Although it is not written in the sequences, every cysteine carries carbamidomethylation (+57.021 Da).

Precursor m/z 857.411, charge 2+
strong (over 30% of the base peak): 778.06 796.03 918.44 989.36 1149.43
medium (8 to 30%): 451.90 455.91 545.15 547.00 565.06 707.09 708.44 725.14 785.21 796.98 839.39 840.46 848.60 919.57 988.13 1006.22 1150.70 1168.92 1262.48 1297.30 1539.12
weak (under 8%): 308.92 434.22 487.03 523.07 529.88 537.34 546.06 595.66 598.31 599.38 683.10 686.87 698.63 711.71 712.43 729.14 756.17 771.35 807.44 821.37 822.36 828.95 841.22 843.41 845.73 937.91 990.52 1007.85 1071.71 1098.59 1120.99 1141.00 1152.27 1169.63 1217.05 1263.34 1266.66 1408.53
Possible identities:
* GSFCICAPLYQELR, 99%
Chemical formula: C75H116N20O22S2; Explained intensity: 69%; Bonds covered: 11 of 13; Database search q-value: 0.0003; Protein: Bifunctional purine biosynthesis protein PurH (purH, B2URE6); Location: 202-215; Organism: Akkermansia muciniphila; Measured neutral mass: 1712.807 Da; Order taken from the database: E12-R14
Annotated peaks: 545.15 y(4); 821.37 y(6); 918.44 y(7); 989.36 y(8); 1149.43 y(9); 1262.48 y(10); 711.71 y(11)^2+; 785.21 y(12)^2+; 828.95 y(13)^2+; 451.90 b(4); 565.06 b(5); 725.14 b(6); 796.03 b(7); 1006.22 b(9); 1297.30 b(11); 547.00 b(5)-H2O; 707.09 b(6)-H2O; 778.06 b(7)-H2O; 988.13 b(9)-H2O; 1152.27 b(10)-NH3; 1408.53 b(12)-H2O; 796.98 b(7) isotope; 919.57 y(7) isotope; 990.52 y(8) isotope; 1263.34 y(10) isotope

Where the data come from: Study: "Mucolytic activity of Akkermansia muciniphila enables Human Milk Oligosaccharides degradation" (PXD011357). organism=Akkermansia muciniphila ATCC BAA-835. Proteolysis was carried out with trypsin. Mass spectrometer LTQ Orbitrap, fragmentation CID. The fragment scans are low resolution (about ±0.5 m/z).